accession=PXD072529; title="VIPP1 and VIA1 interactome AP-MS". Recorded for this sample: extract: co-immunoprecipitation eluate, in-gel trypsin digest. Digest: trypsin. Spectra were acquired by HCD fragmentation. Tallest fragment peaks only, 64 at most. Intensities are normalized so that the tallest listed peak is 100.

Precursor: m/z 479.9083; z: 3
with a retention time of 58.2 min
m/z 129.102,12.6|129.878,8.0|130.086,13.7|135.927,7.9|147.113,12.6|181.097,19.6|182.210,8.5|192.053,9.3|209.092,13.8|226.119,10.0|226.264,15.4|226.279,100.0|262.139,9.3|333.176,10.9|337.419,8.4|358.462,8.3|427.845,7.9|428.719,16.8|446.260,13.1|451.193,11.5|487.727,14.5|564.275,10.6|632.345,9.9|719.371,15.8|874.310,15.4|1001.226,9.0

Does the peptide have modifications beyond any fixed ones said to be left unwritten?
No modifications to list.

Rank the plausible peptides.
QPENLHSWLADK
Probability correct: 99%
Alternative assignments: nothing close

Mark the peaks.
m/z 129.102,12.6 y1-H2O+|129.878,8.0 unknown|130.086,13.7 y1-NH3+|135.927,7.9 unknown|147.113,12.6 y1+|181.097,19.6 unknown|182.210,8.5 unknown|192.053,9.3 unknown|209.092,13.8 b2-NH3+|226.119,10.0 b2+|226.264,15.4 unknown|226.279,100.0 unknown|262.139,9.3 y2+|333.176,10.9 y3+|337.419,8.4 unknown|358.462,8.3 unknown|427.845,7.9 unknown|428.719,16.8 y7++|446.260,13.1 y4+|451.193,11.5 b4-H2O+|487.727,14.5 b8-H2O++|564.275,10.6 b5-H2O+|632.345,9.9 y5+|719.371,15.8 y6+|874.310,15.4 unknown|1001.226,9.0 unknown

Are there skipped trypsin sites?
Missed sites: 0.

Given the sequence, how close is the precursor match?
Calc. m/z 479.9089, error -1.2 ppm.

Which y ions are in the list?
y1, y2, y3, y4, y5, y6 and y7.

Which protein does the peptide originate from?
Eukaryotic translation initiation factor 3 subunit B (CHLRE_03g190100v5, A8IRV6, Chlamydomonas reinhardtii), residues 175 to 186.